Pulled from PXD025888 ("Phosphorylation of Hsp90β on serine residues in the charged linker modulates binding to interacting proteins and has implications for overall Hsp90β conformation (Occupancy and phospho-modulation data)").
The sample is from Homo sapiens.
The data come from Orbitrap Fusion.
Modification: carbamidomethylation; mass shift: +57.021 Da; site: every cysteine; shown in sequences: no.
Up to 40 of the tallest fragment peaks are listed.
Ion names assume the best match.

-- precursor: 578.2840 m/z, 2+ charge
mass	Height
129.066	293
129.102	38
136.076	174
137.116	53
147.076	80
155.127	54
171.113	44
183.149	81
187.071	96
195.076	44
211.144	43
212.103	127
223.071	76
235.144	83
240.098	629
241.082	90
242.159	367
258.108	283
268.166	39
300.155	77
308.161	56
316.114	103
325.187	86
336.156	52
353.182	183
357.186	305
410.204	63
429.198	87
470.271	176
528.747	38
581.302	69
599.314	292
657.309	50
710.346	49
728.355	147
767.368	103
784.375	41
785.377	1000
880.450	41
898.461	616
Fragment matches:
y1: 155.13
y2: 242.16
y3: 357.19
y4: 470.27
y5: 599.31
y6: 728.36
y7: 785.38
y8: 898.46
b2: 258.11
y1-H2O: 137.12
y5-H2O: 581.30
y6-H2O: 710.35
y7-H2O: 767.37
y8-H2O: 880.45
b2-H2O: 240.10
b2-NH3: 241.08
b3-H2O: 353.18
b4-H2O: 410.20
int LG: 171.11
int GE: 187.07
int LGE: 300.16
int GEE: 316.11
int LGEE: 429.20
First choice: EQLGEEIDSK[Label:13C(6)15N(2)]
Match probability: 99%
Mods: a heavy SILAC label on K10 | Elemental formula: C41[13C]6H78N10[15N]2O21 | Monoisotopic mass: 1154.5546 Da | Precursor error: -1.0 ppm | Intensity explained: 78% | Cleavages seen: 8 of 9 | Source protein: Nucleolar RNA helicase 2 (DDX21, Q9NR30) | Measured neutral mass: 1154.553 Da | Order taken from the database: E1-Q2